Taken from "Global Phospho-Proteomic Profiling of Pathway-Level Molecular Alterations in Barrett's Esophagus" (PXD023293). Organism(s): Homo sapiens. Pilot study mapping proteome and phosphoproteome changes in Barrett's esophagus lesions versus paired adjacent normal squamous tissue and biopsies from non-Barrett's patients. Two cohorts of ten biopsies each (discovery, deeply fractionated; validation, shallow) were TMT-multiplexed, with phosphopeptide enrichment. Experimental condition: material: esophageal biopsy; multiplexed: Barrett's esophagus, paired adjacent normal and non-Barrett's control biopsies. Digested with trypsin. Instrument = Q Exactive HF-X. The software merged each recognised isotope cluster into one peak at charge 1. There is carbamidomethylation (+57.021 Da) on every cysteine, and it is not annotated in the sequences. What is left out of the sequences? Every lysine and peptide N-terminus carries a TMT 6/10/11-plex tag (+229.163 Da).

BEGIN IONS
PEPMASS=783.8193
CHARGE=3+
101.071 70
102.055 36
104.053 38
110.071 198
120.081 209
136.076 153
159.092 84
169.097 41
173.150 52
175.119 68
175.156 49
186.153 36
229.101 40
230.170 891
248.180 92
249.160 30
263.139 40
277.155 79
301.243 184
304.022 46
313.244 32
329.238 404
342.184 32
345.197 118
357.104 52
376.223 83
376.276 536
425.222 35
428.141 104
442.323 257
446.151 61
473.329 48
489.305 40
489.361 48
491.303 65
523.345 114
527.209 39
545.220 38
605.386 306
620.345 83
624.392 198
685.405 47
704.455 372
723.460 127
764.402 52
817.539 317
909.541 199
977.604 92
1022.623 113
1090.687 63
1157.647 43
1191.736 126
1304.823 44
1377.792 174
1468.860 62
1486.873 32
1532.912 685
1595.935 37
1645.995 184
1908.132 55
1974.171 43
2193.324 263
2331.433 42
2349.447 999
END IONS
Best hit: VIYVLPMLTIKEDK
How sure: high
Mods: only the fixed ones | Matched intensity: 67% | Cleavages seen: 12 of 13 | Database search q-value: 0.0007 | Source protein: Leucine--tRNA ligase, cytoplasmic (LARS1, Q9P2J5) | Residues: 371-384 | Precursor neutral mass: 2348.436 Da | Order not shown by the fragments: P6-M7
Ions assigned:
y1: 376.28
y2: 491.30
y3: 620.35
y4: 977.60
y4++: 489.31
y5: 1090.69
y6: 1191.74
y7: 1304.82
y9: 1532.91
y10: 1646.00
y12: 1908.13
b1: 329.24
b2: 442.32
b3: 605.39
b4: 704.46
b5: 817.54
b13: 1974.17
a1: 301.24
parent: 2349.45
PM internal: 229.10
IY-CO internal: 249.16
YV internal: 263.14
IY internal: 277.16
LPM internal: 342.18
IYV internal: 376.22
imm E: 102.06
imm M: 104.05
imm Y: 136.08
tag ion: 230.17